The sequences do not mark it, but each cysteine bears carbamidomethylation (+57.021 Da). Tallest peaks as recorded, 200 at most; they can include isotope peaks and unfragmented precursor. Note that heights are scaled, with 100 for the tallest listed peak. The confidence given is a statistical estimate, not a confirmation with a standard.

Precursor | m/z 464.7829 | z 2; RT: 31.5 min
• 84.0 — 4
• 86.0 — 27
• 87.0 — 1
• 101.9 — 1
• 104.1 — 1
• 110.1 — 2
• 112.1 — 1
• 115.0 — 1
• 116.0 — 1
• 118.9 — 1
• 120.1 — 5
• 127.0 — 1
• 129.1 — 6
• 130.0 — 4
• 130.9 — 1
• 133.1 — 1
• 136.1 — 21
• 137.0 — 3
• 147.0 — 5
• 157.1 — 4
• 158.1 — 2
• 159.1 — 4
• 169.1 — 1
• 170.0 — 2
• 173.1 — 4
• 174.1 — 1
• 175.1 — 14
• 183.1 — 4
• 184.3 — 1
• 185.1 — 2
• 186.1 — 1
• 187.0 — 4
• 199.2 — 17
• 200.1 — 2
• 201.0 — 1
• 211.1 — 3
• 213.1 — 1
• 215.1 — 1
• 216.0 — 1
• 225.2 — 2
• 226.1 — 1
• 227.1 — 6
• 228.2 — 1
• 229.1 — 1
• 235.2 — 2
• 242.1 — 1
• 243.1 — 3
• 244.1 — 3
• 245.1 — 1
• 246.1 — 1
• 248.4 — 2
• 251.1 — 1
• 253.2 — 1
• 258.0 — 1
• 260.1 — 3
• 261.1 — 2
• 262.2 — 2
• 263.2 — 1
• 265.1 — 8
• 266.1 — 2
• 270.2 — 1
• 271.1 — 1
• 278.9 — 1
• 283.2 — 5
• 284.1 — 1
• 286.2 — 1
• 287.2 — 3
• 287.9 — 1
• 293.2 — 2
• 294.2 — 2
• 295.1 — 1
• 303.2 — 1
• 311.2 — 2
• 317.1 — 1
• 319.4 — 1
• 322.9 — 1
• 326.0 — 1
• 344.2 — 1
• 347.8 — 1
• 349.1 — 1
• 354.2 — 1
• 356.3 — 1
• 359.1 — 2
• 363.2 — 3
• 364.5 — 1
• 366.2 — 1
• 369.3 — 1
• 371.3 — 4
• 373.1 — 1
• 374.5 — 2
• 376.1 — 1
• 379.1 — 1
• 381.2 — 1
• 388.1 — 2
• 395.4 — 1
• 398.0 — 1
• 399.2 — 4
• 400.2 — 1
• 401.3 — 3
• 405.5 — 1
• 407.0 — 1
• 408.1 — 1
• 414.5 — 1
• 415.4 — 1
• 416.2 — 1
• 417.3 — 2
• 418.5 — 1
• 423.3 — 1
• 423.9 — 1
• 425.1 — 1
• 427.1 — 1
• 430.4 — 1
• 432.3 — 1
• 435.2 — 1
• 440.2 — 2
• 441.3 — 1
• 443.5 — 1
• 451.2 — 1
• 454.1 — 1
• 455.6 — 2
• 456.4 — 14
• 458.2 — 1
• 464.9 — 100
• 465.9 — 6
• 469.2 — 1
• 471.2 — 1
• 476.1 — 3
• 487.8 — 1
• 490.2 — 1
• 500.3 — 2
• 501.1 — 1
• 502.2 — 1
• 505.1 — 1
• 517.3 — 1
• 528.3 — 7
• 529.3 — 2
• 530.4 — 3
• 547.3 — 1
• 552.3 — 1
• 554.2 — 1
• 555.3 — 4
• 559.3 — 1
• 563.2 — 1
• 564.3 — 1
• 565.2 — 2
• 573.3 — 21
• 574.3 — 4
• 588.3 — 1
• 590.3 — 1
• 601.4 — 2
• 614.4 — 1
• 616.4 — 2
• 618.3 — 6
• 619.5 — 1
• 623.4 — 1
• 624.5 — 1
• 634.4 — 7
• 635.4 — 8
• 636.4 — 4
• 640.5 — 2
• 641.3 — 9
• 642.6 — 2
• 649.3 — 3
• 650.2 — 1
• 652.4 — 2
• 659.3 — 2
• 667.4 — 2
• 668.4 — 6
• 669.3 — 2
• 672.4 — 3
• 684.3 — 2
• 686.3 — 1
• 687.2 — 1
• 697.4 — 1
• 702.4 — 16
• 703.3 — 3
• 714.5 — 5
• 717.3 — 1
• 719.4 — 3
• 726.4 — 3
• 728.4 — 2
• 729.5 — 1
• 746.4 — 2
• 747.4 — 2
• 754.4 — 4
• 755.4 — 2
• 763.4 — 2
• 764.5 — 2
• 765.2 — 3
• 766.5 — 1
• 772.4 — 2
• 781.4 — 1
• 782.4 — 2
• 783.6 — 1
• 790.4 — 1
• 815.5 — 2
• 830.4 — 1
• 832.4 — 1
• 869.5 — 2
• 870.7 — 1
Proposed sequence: RLEELLR
ID confidence: likely
Labelled peaks: 175.1 [y1] | 401.3 [y3] | 530.4 [y4] | 772.4 [y6] | 399.2 [b3] | 528.3 [b4] | 641.3 [b5] | 754.4 [b6] | 157.1 [y1-H2O] | 253.2 [b2-NH3] | 129.1 [a1] | 371.3 [a3] | 86.0 [immonium L/I] | 400.2 [b3 iso1] | 529.3 [b4 iso1]

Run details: Species sampled: Homo sapiens. Protease for the digest: trypsin. Measured on Orbitrap Eclipse (HCD). Fragments were measured at unit resolution, so match them within 0.5 m/z.